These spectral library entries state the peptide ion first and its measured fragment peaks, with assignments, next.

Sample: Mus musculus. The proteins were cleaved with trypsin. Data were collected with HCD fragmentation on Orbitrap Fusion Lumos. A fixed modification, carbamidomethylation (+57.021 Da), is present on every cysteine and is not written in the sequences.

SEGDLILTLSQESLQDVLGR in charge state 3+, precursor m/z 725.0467
101.071(16) immonium Q;
102.055(35) immonium E;
107.856(8);
120.081(49);
123.825(8);
127.386(9);
136.076(37);
147.112(11);
171.241(10);
175.119(19) y1;
185.165(39) int. VL-CO;
187.144(14) int. LT-CO;
189.087(16) a2;
197.129(12) int. LT-H2O;
201.123(20) int. LS;
213.160(15) int. VL;
215.138(12) int. LT;
216.096(18) int. SQ;
217.082(35) b2;
217.134(12);
228.135(10);
229.119(14) int. DL;
232.140(53) y2;
242.150(19) int. LQ;
244.093(15) int. QD;
246.181(12);
255.893(9);
261.122(12);
328.187(14) int. DVL;
345.225(13) y3;
359.027(10);
370.207(11);
389.128(9) b4;
429.886(12);
444.291(35) y4;
447.253(16);
484.201(35) b5-H2O;
502.211(10) b5;
559.317(37) y5;
560.336(37);
597.288(12) b6-H2O;
627.456(13);
659.406(16);
670.346(15) y6-NH3;
687.376(83) y6;
764.757(20);
800.457(15) y7;
811.411(15) b8-H2O;
829.397(10);
871.578(100);
887.494(63) y8;
972.622(30);
1016.525(39) y9;
1187.752(11);
1985.640(12)
Estimated confidence: very high, 99%

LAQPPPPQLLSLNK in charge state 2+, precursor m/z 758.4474
101.071(63) immonium Q;
101.945(6);
110.072(9);
118.203(6);
126.055(8);
129.102(36) y1-H2O;
136.076(10);
147.113(8) y1;
148.234(7);
157.134(7) a2;
159.113(72);
172.642(6);
175.119(9);
181.097(7);
185.128(23) b2;
185.165(7);
187.108(29);
195.113(8) int. PP;
196.064(9);
215.139(7);
217.082(7);
261.157(10) y2;
299.060(14);
313.186(41) b3;
401.176(9);
483.803(8);
505.305(36) y9++;
553.831(36) y10++;
602.358(100) y11++;
683.146(9);
738.747(8);
740.348(9);
764.815(12);
848.419(16);
880.434(11);
880.928(13);
912.552(9) y8;
928.517(9);
999.540(31);
1000.518(9);
1003.527(9);
1009.601(31) y9;
1045.511(13);
1106.651(43) y10;
1203.708(62) y11;
1494.253(10)
Estimated confidence: very high, 99%